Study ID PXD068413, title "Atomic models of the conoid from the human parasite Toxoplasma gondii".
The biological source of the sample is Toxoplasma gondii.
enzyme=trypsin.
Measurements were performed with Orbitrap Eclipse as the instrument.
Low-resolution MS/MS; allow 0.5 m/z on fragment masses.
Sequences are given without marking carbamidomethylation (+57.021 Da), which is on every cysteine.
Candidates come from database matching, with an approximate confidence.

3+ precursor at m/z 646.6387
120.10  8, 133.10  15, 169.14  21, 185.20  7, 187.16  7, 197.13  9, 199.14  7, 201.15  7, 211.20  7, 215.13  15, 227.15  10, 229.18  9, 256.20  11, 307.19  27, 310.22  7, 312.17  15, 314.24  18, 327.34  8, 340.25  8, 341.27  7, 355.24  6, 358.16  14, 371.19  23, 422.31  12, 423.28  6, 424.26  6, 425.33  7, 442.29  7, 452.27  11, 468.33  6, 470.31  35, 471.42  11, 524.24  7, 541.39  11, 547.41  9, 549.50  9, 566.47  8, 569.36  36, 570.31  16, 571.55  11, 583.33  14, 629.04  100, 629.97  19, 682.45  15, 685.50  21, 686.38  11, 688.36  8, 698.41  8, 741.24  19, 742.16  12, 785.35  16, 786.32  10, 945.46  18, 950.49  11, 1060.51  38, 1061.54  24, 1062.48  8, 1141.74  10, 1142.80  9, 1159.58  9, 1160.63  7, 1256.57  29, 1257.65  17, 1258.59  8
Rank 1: VDVVGVIPVDCSEFDCK
Probability: 99%
Also possible: n/a
Mods: only the fixed ones | Molecular formula: C83H132N20O29S2 | Precursor mass error: +1.7 ppm | Backbone bonds with an ion: 11 of 16 | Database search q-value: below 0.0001 | Measured neutral mass: 1936.894 Da
What each peak is:
  120.10 imm F
  187.16 a(2)
  197.13 b(2)-H2O
  215.13 b(2)
  307.19 y(2)
  314.24 b(3)
  422.31 y(3)
  442.29 a(5)
  452.27 b(5)-H2O
  470.31 b(5)
  471.42 b(5)+i
  541.39 a(6)
  569.36 b(6) or y(4)
  629.04 y(10)(2+)
  682.45 b(7)
  685.50 y(11)(2+) or b(13)(2+)
  698.41 y(5)
  785.35 y(6)
  786.32 y(6)+i
  945.46 y(7)
  1060.51 y(8)
  1061.54 y(8)+i
  1159.58 y(9)
  1160.63 y(9)+i
  1256.57 y(10)
  1257.65 y(10)+i